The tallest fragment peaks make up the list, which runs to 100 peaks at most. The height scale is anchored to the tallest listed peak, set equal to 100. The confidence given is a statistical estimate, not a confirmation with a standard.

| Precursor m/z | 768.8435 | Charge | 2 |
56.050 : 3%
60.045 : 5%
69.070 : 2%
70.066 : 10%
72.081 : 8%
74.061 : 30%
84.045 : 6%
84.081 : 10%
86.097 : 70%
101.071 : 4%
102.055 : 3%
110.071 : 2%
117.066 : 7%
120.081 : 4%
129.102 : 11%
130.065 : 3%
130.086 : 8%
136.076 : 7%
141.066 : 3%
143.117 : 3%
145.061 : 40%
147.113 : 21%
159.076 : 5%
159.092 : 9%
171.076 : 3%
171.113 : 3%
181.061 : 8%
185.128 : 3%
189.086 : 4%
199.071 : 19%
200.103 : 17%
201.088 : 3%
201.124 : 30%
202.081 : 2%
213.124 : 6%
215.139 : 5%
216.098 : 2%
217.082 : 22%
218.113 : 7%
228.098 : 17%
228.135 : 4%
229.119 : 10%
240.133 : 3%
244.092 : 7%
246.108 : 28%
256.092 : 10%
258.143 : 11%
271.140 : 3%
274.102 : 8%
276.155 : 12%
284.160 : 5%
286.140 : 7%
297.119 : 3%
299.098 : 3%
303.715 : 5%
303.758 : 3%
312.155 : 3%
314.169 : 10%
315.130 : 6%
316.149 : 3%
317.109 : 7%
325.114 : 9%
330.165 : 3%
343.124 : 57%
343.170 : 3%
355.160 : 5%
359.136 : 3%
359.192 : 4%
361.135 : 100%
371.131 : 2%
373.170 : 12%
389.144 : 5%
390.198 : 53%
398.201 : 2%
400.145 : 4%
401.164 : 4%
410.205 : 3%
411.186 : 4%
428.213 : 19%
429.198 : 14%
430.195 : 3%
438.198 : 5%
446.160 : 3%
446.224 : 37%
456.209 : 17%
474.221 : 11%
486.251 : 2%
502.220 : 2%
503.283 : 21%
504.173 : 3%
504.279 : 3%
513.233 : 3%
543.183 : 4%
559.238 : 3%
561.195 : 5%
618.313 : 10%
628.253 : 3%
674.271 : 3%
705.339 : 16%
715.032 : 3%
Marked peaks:
y1: 147.113
y2: 276.155
y3: 390.198
y4: 503.283
y5: 618.313
y6: 705.339
b2: 145.061
b3: 246.108
b4: 361.135
b5: 474.221
y1-H2O: 129.102
y1-NH3: 130.086
y2-H2O: 258.143
y3-NH3: 373.170
y4-NH3: 486.251
b3-H2O: 228.098
b4-H2O: 343.124
b5-H2O: 456.209
b6-H2O: 513.233
b7-H2O: 628.253
a1: 60.045
a2: 117.066
a3: 218.113
a5: 446.224
GT-H2O internal: 141.066
IG-CO internal: 143.117
GT internal: 159.076
IG internal: 171.113
TD-CO internal: 189.086
TD-H2O internal: 199.071
DI-CO internal: 201.124
NE-CO internal: 216.098
TD internal: 217.082
IN internal: 228.135
DI internal: 229.119
NE internal: 244.092
GTD-H2O internal: 256.092
GTD internal: 274.102
DIG internal: 286.140
TDI-H2O internal: 312.155
SDI internal: 316.149
TDI internal: 330.165
GDW internal: 359.136
DWS internal: 389.144
DIGD internal: 401.164
SDIN internal: 430.195
DWSD internal: 504.173
immonium T: 74.061
immonium E-H2O: 84.045
immonium K-NH3: 84.081
immonium L/I: 86.097
immonium E: 102.055
immonium W: 159.092
Leading candidate: SGTDIGDWSDINEK (almost certain, 99%)
Mods: none
Chemical formula: C64H97N17O27
Calculated mass: 1535.6740 Da
Bonds covered: 10 of 13
Precursor neutral mass: 1535.672 Da

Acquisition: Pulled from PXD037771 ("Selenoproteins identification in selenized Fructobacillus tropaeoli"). Taxon: Fructobacillus tropaeoli. Recorded for this sample: strain: CRL 2034; material: cell-free extract; medium: MRSf; time: 24 h growth; extract: size-exclusion chromatography selenium peak fraction, trypsin digest. Digestion enzyme: trypsin. The peptide ions were fragmented by HCD; the mass spectrometer was Q Exactive HF.